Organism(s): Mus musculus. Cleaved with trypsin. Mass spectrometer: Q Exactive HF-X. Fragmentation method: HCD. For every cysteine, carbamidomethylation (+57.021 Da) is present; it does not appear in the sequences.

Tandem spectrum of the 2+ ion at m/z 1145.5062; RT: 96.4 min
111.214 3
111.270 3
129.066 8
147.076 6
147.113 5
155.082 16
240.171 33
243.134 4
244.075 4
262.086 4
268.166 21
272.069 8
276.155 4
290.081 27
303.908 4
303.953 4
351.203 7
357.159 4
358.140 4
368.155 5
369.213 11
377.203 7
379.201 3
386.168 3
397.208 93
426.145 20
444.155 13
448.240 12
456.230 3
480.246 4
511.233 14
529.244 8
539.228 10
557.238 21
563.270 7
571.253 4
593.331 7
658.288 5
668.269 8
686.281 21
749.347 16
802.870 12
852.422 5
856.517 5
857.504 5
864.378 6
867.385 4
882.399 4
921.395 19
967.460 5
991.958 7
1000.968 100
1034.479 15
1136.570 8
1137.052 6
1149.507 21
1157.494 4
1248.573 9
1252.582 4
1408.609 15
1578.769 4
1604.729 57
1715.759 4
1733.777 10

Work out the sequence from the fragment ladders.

A neutral mass of 2288.998 Da follows from the precursor at m/z 1145.5062 with charge 2+.

y-ion series, C-terminus onward, starting at 19.018 (water plus a proton):
y1 147.113: +128.095 = K
y2 276.155: +129.042 = E
y3 377.203: +101.048 = T
y4 448.240: +71.037 = A
y5 563.270: +115.030 = D
y6 749.347: +186.077 = W
y7 864.378: +115.031 = D
y8 921.395: +57.017 = G
y9 1034.479: +113.084 = L/I
y10 1149.507: +115.028 = D
y11 1248.573: +99.066 = V
y12 1408.609: +160.036 = C(+57.02)
y14 1604.729: +196.120 = possibly P + V (order not shown)
y15 1733.777: +129.048 = E
MH+ minus the last y ion: 556.23 = a gap, not read here

b ladder (N-terminus first), start = proton (1.007):
b2 290.081: +289.074 = possibly C(+57.02) + E (order not shown)
b4 444.155: +154.074 = possibly G + P (order not shown)
b5 557.238: +113.083 = L/I
b6 686.281: +129.043 = E
b8 882.399: +196.118 = possibly P + V (order not shown)

Putting the steps together: <gap 289.074><gap 154.074>LE<gap 196.118>CVDLGDWDATEK. This is not a full sequence. L is written for L/I.

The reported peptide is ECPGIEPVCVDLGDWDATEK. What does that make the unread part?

289.074 Da is EC[Carbamidomethyl], whose residues add up to 289.073.
154.074 Da is PG, whose residues add up to 154.074.
196.118 Da is PV, whose residues add up to 196.121.
Its calculated mass is 2288.993 Da, and the precursor gives 2288.998.

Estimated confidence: 0.99
Assigned peaks:
mz,ion
1000.968,y18++
397.208,internal-PGIE
1604.729,y14
290.081,b2
686.281,b6
268.166,internal-PGI
1149.507,y10
557.238,b5
426.145,b4-H2O
921.395,y8
155.082,internal-PG
749.347,y6
1034.479,y9
1408.609,y12
444.155,b4
802.870,y14++
448.240,y4
539.228,b5-H2O
1733.777,y15
1248.573,y11
529.244,a5
272.069,b2-H2O
668.269,b6-H2O
593.331,internal-PGIEPV
991.958,y18-H2O++
377.203,y3
563.270,y5
864.378,y7
147.113,y1
658.288,a6
867.385,y15++
262.086,a2
571.253,internal-PVCVD
276.155,y2
357.159,internal-PVC
882.399,b8
1715.759,y15-H2O
243.134,internal-IE
456.230,internal-PVCV